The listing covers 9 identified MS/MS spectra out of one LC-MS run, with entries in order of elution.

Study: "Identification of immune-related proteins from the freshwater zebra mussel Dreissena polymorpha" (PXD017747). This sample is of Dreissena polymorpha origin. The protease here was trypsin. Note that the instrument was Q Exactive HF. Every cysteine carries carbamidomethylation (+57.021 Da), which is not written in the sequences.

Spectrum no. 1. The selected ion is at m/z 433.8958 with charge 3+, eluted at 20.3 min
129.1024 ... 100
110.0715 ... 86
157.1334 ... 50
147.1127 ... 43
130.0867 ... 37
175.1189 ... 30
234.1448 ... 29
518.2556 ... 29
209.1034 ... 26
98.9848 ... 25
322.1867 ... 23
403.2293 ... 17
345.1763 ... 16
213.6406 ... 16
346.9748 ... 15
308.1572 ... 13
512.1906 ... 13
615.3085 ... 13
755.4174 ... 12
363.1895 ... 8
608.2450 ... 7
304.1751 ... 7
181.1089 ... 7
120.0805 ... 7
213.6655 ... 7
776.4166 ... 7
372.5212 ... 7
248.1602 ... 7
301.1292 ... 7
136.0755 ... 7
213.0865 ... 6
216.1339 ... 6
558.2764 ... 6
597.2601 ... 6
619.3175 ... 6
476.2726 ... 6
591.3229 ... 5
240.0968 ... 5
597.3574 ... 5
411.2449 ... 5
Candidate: AIHAMGDKIESK
Estimated confidence: 0.99
Peak assignments: H immonium (110.0715), y1-H2O (129.1024), y1-NH3 (130.0867), y1 (147.1127), a2 (157.1334), int HA-CO (181.1089), int HA (209.1034), y2-H2O (216.1339), y2 (234.1448), b3-H2O (304.1751), b3 (322.1867), y3-H2O (345.1763), y3 (363.1895), y10^3+ (372.5212), y4 (476.2726), y10^2+ (558.2764), y7 (776.4166)

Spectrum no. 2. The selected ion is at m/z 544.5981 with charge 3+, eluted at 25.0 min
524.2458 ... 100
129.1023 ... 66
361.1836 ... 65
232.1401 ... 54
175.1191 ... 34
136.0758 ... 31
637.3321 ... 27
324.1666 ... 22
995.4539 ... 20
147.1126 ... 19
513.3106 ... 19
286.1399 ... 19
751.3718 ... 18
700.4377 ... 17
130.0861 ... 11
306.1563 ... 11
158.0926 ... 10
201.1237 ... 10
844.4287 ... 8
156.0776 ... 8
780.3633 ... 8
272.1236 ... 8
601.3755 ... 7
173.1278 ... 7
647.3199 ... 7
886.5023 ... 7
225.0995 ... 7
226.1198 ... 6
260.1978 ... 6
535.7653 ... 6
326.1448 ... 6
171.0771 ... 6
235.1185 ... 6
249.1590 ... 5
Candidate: VSHPTSGNTNIYEGR
Estimated confidence: 0.99
Peak assignments: Y immonium (136.0758), y1-NH3 (158.0926), y1 (175.1191), int SH (225.0995), y2 (232.1401), int HP (235.1185), int PTS (286.1399), b3-H2O (306.1563), b3 (324.1666), y3 (361.1836), y4 (524.2458), y5 (637.3321), y6 (751.3718), b8 (780.3633), b10 (995.4539)

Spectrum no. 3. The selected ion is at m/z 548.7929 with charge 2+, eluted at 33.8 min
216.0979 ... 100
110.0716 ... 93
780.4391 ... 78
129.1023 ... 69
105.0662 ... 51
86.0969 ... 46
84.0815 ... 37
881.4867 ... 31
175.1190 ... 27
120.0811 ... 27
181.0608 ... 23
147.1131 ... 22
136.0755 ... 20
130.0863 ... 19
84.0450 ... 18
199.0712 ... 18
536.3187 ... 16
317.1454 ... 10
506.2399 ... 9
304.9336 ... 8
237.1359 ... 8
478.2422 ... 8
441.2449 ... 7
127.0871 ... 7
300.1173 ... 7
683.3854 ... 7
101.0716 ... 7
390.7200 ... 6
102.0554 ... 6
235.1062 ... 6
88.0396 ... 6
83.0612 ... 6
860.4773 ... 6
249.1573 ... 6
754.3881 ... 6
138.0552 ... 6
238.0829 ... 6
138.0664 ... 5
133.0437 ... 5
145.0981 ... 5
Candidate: SQTPFGGFKK
Estimated confidence: 0.99
Peak assignments: Q-NH3 immonium (84.0450), K-NH3 immonium (84.0815), Q immonium (101.0716), F immonium (120.0811), y1-H2O (129.1023), y1-NH3 (130.0863), y1 (147.1131), b2-NH3 (199.0712), b2 (216.0979), b3-NH3 (300.1173), b3 (317.1454), y7^2+ (390.7200), y8^2+ (441.2449), int PFGGF (506.2399), y5 (536.3187), y6 (683.3854), y7 (780.4391), y8 (881.4867)

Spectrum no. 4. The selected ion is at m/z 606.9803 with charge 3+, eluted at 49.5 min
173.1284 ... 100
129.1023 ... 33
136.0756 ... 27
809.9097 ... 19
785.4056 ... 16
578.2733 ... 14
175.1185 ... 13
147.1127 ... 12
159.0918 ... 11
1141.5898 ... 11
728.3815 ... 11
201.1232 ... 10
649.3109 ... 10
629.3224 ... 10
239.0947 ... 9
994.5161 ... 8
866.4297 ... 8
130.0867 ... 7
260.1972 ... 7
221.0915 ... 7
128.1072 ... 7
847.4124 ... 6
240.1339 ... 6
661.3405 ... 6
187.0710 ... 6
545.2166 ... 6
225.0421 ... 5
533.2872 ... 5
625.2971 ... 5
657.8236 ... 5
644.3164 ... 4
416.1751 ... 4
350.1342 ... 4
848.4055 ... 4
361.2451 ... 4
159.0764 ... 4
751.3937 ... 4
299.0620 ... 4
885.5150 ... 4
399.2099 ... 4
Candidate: SIYGEKFKDENFTLK
Estimated confidence: 0.99
Peak assignments: y1-H2O (129.1023), y1-NH3 (130.0867), Y immonium (136.0756), y1 (147.1127), int GE-CO (159.0764), a2 (173.1284), int GE (187.0710), b2 (201.1232), int YG (221.0915), y2 (260.1972), int YGE (350.1342), y3 (361.2451), y12^2+ (728.3815), y6 (751.3937), y13^2+ (809.9097), y7 (866.4297), y8 (994.5161), y9 (1141.5898)

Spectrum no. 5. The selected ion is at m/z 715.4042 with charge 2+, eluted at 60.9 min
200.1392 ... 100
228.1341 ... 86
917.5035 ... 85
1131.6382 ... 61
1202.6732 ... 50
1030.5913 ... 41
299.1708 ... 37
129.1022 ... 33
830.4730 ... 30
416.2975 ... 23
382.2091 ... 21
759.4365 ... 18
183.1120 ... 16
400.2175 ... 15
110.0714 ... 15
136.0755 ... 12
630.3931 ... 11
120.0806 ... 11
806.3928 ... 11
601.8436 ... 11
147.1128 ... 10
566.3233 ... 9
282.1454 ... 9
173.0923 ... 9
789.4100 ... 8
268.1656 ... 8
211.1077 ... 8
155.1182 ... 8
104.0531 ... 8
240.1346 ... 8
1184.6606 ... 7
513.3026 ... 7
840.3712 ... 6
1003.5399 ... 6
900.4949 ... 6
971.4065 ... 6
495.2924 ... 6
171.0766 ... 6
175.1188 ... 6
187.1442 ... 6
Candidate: NLATLSAEVDRLK
Estimated confidence: 0.99
Peak assignments: y1-H2O (129.1022), y1 (147.1128), int AT (173.0923), a2 (200.1392), b2-NH3 (211.1077), b2 (228.1341), b3-NH3 (282.1454), b3 (299.1708), b4-H2O (382.2091), b4 (400.2175), y3 (416.2975), b5-H2O (495.2924), b5 (513.3026), y10^2+ (566.3233), y11^2+ (601.8436), y5 (630.3931), y6 (759.4365), y7 (830.4730), y8 (917.5035), y9 (1030.5913), y10 (1131.6382), y11-H2O (1184.6606), y11 (1202.6732)

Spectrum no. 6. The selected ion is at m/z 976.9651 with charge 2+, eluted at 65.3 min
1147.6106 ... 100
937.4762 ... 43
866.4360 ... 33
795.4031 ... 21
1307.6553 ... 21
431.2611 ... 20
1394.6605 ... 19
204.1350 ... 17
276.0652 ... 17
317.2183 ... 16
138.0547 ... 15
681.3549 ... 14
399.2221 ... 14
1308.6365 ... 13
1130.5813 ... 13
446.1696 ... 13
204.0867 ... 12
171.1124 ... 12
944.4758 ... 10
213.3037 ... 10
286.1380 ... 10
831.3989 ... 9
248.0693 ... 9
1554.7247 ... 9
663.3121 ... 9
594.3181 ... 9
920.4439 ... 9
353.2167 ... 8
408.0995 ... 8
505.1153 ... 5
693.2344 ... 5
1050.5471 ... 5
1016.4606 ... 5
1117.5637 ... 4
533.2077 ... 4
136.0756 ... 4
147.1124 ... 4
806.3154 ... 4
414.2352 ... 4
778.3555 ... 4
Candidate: IGIDCSCPIAANSYNLGK
Estimated confidence: 0.99
Peak assignments: Y immonium (136.0756), y1 (147.1124), b2 (171.1124), y2 (204.1350), int CS (248.0693), int DC (276.0652), int GID (286.1380), y3 (317.2183), int PIAA (353.2167), b4 (399.2221), int CSC (408.0995), y4-NH3 (414.2352), y4 (431.2611), int GIDC (446.1696), y5 (594.3181), y6 (681.3549), y7 (795.4031), b7 (806.3154), y8 (866.4360), y9-NH3 (920.4439), y9 (937.4762), b9 (1016.4606), y10 (1050.5471), y11-NH3 (1130.5813), y11 (1147.6106), y12 (1307.6553), y13 (1394.6605), y14 (1554.7247)

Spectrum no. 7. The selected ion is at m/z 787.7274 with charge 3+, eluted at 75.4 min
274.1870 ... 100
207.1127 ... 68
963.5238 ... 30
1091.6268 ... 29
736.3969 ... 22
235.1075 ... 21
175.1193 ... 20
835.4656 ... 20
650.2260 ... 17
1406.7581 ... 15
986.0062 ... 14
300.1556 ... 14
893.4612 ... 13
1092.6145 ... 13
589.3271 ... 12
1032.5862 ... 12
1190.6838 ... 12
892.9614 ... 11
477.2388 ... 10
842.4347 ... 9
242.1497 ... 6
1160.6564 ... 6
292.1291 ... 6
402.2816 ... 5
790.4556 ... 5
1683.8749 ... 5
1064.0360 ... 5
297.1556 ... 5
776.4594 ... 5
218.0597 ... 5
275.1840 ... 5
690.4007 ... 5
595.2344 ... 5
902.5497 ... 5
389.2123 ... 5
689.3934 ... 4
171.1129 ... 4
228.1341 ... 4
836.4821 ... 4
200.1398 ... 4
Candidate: AYGDGLTGGYTDVKQVFTVDVR
Estimated confidence: 0.99
Peak assignments: int GL (171.1129), y1 (175.1193), int QV-CO (200.1398), a2 (207.1127), int QV (228.1341), b2 (235.1075), y2 (274.1870), b3 (292.1291), y3 (389.2123), y5 (589.3271), y6 (736.3969), y7 (835.4656), y15^2+ (842.4347), y16^2+ (892.9614), y16^2+ M+1 (893.4612), y8 (963.5238), y20^2+ (1064.0360), y9 (1091.6268), y10 (1190.6838), y12 (1406.7581), y15 (1683.8749)

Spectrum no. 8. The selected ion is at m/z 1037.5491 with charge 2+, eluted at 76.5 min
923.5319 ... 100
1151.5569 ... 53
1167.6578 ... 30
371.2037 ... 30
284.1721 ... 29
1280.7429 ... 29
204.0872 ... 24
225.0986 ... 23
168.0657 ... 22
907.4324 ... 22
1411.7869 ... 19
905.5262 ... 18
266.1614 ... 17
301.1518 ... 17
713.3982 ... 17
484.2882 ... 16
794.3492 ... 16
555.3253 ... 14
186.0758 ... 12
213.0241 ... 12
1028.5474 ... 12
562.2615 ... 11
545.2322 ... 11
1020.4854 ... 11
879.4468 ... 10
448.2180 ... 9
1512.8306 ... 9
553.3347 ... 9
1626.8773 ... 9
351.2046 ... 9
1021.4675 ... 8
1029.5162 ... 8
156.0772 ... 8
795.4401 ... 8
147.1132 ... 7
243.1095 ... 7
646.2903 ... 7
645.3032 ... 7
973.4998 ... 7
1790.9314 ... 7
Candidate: KGDFNTMLMLPLGTALSHK
Estimated confidence: 0.99
Peak assignments: y1 (147.1132), int SH (225.0986), y2-H2O (266.1614), y2 (284.1721), b3 (301.1518), y3 (371.2037), b4 (448.2180), y4 (484.2882), b5-NH3 (545.2322), int PLGTAL (553.3347), y5 (555.3253), b5 (562.2615), b6-H2O (645.3032), b6-NH3 (646.2903), y7 (713.3982), b7 (794.3492), a8 (879.4468), y9-H2O (905.5262), b8 (907.4324), y9 (923.5319), y18^2+ (973.4998), prec-H2O^2+ (1028.5474), b10 (1151.5569), y11 (1167.6578), y12 (1280.7429), y13 (1411.7869), y14 (1512.8306), y15 (1626.8773), b17 (1790.9314)

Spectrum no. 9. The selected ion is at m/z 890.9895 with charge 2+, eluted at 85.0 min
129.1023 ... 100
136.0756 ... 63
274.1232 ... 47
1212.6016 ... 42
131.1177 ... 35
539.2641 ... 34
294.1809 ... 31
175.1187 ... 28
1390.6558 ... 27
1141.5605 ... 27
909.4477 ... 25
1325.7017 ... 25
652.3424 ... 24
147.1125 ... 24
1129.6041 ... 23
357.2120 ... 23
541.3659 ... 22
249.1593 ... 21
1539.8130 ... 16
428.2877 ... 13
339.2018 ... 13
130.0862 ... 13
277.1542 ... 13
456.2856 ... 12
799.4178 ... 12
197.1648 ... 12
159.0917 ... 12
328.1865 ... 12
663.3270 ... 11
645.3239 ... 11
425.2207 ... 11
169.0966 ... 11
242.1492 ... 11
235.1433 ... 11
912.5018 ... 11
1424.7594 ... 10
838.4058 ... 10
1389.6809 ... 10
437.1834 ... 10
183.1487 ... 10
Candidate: KLDVLANDLFINMFK
Estimated confidence: 0.99
Peak assignments: y1-H2O (129.1023), y1-NH3 (130.0862), y1 (147.1125), y2-NH3 (277.1542), y2 (294.1809), int LDV (328.1865), b3-H2O (339.2018), b3 (357.2120), y3 (425.2207), a4 (428.2877), b4 (456.2856), y4 (539.2641), y5 (652.3424), y6 (799.4178), y7 (912.5018), y9 (1141.5605), y10 (1212.6016), y11 (1325.7017), y12 (1424.7594)